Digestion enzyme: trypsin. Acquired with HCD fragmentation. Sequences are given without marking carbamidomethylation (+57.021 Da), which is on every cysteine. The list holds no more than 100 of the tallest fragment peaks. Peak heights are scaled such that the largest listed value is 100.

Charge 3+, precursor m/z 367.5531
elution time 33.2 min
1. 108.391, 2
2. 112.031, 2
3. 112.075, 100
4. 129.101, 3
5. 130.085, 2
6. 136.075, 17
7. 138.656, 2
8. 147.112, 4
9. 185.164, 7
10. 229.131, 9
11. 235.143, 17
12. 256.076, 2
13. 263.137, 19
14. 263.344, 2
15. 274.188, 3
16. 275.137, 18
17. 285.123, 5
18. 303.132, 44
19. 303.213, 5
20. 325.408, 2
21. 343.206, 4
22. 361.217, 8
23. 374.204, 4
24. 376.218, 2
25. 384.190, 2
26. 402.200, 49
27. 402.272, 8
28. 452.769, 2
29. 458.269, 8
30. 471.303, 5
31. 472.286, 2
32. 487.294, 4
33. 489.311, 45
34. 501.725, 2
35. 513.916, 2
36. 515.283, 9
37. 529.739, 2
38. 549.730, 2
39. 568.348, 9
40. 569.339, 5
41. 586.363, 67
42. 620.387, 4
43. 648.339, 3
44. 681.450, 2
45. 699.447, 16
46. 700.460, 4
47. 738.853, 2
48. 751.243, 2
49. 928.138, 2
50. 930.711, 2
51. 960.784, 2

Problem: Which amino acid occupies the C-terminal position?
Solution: K = lysine.

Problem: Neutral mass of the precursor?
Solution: 1099.637 Da; that is (m/z − 1.00728) times 3.

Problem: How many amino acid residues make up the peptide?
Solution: Residues: 9.

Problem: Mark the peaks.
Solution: a1 at 112.075, y5 at 586.363, b3 at 402.200, y4 at 489.311, b2 at 303.132, YV internal at 263.137, a2 at 275.137, imm. Y at 136.075, YV-CO internal at 235.143, y6 at 699.447, y5-H2O at 568.348, b4 at 515.283, y2 at 303.213, b2-H2O at 285.123, y5-NH3 at 569.339, y4-H2O at 471.303, SVR internal at 343.206, a3 at 374.204, y1 at 147.112, y1-H2O at 129.101, b3-H2O at 384.190, y4-NH3 at 472.286, YVL internal at 376.218, y1-NH3 at 130.085

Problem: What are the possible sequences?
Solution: [Acetyl]-PYVLPSVRK
How sure: secure

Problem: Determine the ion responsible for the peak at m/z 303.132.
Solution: What appears at m/z 303.132 is b2, namely the first 2 residues (PY), charge 1+.

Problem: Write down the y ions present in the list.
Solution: y1, y2, y4, y5 and y6.